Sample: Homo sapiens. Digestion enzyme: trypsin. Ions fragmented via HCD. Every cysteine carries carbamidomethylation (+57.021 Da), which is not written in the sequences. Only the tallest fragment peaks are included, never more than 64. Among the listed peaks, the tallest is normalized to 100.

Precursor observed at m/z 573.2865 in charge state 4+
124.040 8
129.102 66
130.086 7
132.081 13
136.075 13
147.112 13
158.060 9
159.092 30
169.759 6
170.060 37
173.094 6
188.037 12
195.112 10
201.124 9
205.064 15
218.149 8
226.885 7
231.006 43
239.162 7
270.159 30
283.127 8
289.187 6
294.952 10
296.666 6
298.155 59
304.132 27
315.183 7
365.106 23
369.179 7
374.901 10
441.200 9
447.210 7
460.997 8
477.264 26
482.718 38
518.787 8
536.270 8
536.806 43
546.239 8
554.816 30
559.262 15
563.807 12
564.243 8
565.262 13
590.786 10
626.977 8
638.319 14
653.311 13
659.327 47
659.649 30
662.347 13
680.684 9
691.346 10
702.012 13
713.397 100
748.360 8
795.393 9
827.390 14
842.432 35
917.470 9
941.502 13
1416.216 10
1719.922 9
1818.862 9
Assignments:
mz,ion
147.11,y1 +K
218.15,y2 +A
289.19,y3 +A
477.26,y5 +ST
662.35,y7 +GQ
590.79,y11++
748.36,y14++ +DSI
827.39,y16++ +GT
626.98,y18+++ +PQ
659.33,y19+++ +P
702.01,y20+++ +K
315.18,b2 +WK
129.10,y1-H2O
130.09,y1-NH3
201.12,y2-NH3
638.32,y12-H2O++
795.39,y16-CH4SO++
298.16,b2-NH3
447.21,b8-NH3++
159.09,immonium W
ID: WKPPQGTDSIKM(ox)ENGQSTAAK [very strong, 99%]
Molecular formula: C97H156N28O34S | Precursor mass error: +4.8 ppm | Backbone bonds with an ion: 11 of 20 | Species: Homo sapiens | Order not fixed by the main ion series: P4-Q5, G6-T7, D8-I10, K11-N14, G15-Q16, S17-T18